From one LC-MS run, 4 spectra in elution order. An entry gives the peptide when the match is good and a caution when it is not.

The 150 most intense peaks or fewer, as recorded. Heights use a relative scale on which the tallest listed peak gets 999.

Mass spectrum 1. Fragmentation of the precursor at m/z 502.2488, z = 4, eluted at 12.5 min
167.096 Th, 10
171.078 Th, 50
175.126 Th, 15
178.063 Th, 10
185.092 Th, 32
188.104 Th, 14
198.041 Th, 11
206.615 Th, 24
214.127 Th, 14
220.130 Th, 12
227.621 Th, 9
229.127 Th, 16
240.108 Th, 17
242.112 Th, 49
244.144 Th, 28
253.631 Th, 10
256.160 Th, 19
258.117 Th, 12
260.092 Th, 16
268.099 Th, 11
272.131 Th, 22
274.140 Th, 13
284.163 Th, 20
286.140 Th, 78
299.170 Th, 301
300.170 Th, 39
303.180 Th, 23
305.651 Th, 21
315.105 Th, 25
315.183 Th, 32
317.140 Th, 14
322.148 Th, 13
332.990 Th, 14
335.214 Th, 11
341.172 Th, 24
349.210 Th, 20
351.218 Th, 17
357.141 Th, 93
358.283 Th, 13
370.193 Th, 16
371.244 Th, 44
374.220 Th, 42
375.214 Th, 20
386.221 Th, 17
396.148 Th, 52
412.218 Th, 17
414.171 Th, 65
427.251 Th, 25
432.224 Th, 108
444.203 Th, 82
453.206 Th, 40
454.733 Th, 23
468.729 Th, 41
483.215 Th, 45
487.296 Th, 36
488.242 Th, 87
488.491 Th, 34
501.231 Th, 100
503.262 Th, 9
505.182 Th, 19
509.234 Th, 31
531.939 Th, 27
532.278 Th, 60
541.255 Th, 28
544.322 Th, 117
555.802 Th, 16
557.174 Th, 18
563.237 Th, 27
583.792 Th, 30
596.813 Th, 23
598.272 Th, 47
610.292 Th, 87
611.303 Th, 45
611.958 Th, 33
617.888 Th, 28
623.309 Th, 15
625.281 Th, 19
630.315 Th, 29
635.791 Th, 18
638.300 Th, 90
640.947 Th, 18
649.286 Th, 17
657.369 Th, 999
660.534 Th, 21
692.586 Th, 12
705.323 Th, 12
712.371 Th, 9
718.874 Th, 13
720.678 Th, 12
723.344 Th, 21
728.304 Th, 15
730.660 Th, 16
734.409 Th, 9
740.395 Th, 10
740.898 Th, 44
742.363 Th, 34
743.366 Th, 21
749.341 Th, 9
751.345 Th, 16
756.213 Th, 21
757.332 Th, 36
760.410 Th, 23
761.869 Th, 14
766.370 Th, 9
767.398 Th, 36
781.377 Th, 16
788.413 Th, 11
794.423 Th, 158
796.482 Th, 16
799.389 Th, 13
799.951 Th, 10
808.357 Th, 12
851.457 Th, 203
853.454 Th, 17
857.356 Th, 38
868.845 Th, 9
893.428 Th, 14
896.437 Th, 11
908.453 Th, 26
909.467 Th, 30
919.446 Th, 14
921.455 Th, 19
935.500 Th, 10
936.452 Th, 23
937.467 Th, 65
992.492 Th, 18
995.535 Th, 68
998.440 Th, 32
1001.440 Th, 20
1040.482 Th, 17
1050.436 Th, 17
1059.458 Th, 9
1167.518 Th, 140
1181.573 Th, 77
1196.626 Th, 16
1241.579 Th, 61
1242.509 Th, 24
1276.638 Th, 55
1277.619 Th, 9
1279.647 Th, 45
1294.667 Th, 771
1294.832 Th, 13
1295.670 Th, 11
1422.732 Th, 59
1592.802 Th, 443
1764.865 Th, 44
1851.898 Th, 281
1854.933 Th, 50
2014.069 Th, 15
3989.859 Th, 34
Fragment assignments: none
Call: unassigned

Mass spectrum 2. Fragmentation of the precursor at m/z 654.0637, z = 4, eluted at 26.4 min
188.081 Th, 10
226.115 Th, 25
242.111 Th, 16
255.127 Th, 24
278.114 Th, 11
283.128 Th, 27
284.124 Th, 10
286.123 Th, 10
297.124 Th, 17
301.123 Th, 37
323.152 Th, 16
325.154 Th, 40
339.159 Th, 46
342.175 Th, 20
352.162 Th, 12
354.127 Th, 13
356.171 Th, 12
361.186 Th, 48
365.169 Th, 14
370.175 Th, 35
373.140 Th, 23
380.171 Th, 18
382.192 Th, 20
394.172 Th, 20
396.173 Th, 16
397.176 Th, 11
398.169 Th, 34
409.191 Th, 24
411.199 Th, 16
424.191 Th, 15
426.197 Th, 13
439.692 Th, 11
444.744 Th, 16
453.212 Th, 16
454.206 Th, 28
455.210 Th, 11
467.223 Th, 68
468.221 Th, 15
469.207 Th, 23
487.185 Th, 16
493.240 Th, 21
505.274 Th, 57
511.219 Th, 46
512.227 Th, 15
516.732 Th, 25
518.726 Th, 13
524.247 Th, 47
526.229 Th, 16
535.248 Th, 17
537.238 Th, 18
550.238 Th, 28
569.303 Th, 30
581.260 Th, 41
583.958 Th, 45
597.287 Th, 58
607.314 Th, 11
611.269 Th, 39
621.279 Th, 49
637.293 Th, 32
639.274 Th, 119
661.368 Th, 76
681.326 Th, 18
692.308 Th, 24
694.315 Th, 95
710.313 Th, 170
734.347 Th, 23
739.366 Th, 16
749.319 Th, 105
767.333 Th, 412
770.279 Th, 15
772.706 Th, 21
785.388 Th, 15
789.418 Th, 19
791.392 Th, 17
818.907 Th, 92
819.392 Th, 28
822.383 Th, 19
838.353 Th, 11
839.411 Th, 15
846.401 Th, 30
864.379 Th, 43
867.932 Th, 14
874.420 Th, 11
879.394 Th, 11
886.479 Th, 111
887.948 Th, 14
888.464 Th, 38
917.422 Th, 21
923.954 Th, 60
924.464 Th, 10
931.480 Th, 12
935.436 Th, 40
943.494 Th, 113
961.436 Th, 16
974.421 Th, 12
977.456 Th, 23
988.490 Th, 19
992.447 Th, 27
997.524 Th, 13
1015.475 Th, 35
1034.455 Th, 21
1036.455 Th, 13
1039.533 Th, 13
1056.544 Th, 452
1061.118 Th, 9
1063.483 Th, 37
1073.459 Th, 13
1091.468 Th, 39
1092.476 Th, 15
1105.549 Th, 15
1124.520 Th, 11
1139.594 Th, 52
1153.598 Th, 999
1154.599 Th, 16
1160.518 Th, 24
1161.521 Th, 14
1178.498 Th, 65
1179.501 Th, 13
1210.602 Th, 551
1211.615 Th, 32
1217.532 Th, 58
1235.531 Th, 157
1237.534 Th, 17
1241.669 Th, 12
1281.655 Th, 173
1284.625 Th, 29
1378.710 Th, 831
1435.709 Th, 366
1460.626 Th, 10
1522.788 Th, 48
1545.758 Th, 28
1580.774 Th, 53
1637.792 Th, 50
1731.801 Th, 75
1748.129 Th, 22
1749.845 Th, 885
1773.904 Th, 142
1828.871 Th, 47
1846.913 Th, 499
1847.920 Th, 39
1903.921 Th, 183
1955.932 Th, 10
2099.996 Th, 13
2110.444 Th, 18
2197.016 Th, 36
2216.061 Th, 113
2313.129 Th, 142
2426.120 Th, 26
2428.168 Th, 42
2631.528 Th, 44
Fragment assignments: none
Call: no confident match

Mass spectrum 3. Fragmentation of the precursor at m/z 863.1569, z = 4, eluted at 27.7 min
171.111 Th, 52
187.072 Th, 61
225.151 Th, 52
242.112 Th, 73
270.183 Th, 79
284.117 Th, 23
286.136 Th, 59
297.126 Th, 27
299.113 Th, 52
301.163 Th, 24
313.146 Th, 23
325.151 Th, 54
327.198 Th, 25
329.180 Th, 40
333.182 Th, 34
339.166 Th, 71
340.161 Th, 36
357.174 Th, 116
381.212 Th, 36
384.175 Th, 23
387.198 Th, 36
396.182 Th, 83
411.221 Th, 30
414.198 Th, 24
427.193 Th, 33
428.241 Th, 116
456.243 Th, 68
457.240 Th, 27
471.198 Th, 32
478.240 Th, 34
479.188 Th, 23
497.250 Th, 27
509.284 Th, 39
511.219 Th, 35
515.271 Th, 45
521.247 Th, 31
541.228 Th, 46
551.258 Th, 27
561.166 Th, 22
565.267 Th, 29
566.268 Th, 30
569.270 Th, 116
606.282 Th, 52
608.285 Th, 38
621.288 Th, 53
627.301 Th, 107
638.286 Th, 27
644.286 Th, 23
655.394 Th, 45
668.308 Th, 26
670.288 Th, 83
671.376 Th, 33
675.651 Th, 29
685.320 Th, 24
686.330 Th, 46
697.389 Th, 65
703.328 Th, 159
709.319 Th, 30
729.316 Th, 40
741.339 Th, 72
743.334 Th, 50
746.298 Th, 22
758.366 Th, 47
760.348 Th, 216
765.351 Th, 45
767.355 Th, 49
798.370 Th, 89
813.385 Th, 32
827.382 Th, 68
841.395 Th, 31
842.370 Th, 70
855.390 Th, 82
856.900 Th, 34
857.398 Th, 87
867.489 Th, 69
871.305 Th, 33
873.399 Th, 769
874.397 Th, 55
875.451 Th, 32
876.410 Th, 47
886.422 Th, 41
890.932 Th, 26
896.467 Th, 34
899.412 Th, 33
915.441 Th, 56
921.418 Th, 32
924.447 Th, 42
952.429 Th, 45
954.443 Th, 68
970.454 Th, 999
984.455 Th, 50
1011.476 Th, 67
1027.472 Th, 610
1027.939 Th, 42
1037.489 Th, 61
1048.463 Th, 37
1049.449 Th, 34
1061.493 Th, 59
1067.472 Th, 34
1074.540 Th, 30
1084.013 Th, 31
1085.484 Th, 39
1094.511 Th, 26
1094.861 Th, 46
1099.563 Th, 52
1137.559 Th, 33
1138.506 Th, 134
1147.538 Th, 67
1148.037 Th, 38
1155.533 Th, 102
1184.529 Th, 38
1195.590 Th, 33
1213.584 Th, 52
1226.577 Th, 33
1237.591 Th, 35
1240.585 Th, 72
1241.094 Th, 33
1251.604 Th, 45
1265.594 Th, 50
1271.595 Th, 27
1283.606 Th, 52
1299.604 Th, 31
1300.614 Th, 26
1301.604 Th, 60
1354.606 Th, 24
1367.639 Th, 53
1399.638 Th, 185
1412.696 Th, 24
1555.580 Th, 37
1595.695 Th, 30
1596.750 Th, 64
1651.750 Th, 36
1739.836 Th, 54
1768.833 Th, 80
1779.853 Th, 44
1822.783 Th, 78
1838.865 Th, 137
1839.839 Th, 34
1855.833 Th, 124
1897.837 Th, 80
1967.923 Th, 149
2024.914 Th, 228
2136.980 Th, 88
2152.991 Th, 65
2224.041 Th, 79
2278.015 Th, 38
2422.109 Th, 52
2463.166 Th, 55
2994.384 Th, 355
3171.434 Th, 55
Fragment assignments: y(3)+ +EGK at 333.182; y(6)+ +SGE at 606.282; y(7)+ +P at 703.328; y(8)+ +G at 760.348; y(9)+ +P[+15.9949] at 873.399; y(10)+ +P at 970.454; y(11)+ +G at 1027.472; y(12)+ +Q at 1155.533; y(13)+ +A at 1226.577; y(14)+ +G at 1283.606; y(15)+ +A at 1354.606; y(20)++ at 899.412; y(33)+ at 2994.384; b(2)+ +GL at 171.111; b(3)+ +V at 270.183; b(4)+ +G at 327.198; b(5)+ +E at 456.243; b(20)+ at 1838.865; b(24)++ at 1084.013; b(25)+ +G at 2224.041; b(28)++ +AQG at 1240.585; b(28)+++ at 827.382; y(7)-H2O+ at 685.320; y(8)-NH3+ at 743.334; y(9)-H2O+ at 855.390; y(10)-H2O+ at 952.429; y(12)-NH3+ at 1138.506; y(12)-H2O++ at 569.270; y(14)-H2O+ at 1265.594; y(17)-NH3++ at 741.339; y(21)-H2O++ at 954.443; y(22)-H2O++ at 1011.476; b(26)-NH3+ at 2278.015; b(28)-NH3+ at 2463.166; int GE at 187.072; int GPS at 242.112; int GPP[+15.9949]G at 325.151; int P[+15.9949]GPA at 339.166; int P[+15.9949]GPSGE at 541.228; y(9)+ isotope at 874.397; b(28)++ isotope at 1241.094
Call: GLVGEP[+15.9949]GPAGSKGETGNKGEP[+15.9949]GSAGAQGPP[+15.9949]GPSGEEGK - 20%; alternatively GLVGEP[+15.9949]GP[+15.9949]AGSKGETGNKGEPGSAGAQGPP[+15.9949]GPSGEEGK - 15%; alternatively something else - 65%
The peaks do not settle the modification site.

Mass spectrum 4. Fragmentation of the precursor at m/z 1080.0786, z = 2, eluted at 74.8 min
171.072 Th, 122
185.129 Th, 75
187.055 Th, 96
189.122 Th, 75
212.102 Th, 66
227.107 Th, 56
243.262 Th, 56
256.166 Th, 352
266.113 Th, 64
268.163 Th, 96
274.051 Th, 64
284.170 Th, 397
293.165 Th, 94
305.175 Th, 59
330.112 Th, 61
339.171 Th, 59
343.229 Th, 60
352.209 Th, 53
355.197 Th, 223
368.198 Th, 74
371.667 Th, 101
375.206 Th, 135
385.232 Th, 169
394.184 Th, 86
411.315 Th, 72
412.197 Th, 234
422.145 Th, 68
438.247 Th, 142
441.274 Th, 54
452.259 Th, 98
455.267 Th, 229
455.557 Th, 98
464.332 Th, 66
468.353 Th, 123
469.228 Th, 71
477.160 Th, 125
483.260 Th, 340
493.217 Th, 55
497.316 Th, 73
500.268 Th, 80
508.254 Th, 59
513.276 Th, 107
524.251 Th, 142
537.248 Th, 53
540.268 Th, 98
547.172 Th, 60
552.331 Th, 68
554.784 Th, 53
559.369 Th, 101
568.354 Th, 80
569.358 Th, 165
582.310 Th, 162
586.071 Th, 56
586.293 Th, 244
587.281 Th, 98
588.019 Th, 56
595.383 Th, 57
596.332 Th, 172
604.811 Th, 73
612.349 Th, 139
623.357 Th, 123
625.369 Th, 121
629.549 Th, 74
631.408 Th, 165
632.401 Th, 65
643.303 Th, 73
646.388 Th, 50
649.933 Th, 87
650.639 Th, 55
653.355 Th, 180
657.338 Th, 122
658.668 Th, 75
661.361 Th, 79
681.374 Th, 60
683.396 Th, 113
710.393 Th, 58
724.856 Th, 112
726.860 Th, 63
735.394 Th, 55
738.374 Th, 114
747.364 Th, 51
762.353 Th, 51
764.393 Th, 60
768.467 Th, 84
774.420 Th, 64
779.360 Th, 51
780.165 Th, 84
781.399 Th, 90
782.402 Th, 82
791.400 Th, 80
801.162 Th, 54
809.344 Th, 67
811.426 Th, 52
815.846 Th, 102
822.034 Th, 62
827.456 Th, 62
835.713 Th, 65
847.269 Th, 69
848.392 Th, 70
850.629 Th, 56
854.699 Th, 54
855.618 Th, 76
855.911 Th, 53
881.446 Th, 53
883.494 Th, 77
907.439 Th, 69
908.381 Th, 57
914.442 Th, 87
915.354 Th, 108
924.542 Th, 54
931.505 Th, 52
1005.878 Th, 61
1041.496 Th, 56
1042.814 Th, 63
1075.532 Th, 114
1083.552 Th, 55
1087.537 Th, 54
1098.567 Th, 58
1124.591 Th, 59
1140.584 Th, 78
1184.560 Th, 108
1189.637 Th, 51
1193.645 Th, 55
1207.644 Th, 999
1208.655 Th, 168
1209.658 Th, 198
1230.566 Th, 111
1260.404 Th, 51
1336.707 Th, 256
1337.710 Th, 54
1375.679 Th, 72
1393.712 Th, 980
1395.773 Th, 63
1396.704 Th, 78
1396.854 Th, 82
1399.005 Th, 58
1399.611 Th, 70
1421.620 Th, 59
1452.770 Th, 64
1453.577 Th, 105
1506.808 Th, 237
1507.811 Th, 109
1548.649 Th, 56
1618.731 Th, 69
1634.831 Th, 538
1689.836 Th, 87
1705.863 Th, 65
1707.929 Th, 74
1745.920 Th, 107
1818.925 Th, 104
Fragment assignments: y(6)+ at 586.293; y(7)+ +A at 657.338; y(13)+ at 1207.644; y(14)+ +E at 1336.707; y(15)+ +G at 1393.712; y(16)+ +L at 1506.808; y(18)+ +GA at 1634.831; y(19)+ +A at 1705.863; b(8)+ at 653.355; y(15)-H2O+ at 1375.679; a(3)+ at 256.166; a(8)+ at 625.369; int P[+15.9949]GIA at 355.197; int P[+15.9949]GIAGA at 483.260; y(13)+ isotope at 1208.655; y(13)+ 2nd isotope at 1209.658; y(14)+ isotope at 1337.710; y(16)+ isotope at 1507.811
Call: GLP[+15.9949]GIAGALGEP[+15.9949]GPLGIAGP[+15.9949]P[+15.9949]GAR - 35%; alternatively something else - 65%

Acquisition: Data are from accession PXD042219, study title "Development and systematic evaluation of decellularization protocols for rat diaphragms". Source species: Rattus norvegicus. Proteins were subjected to digestion with trypsin. The data come from impact II.